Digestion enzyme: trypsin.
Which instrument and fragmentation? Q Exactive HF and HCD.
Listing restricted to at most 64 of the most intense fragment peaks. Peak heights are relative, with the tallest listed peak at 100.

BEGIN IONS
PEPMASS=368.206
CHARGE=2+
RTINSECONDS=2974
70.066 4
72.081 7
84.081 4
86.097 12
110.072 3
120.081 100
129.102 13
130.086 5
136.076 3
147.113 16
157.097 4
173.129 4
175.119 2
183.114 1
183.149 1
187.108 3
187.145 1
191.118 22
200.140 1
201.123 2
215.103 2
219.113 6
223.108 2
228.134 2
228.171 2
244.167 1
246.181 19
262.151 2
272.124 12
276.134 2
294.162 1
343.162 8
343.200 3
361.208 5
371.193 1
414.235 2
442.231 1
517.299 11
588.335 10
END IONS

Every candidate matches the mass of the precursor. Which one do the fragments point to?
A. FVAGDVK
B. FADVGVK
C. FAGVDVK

Which one? C, FAGVDVK.

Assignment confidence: 0.99
Fragment ions:
y1	147.113
y2	246.181
y3	361.208
y5	517.299
y6	588.335
b2	219.113
b3	276.134
y1-H2O	129.102
y1-NH3	130.086
y2-H2O	228.171
y3-H2O	343.200
a2	191.118
internal GV	157.097
internal VD-CO	187.108
internal VD	215.103
internal AGV	228.134
internal GVD	272.124
internal AGVD	343.162
internal GVDV	371.193
imm V	72.081
imm K-NH3	84.081
imm F	120.081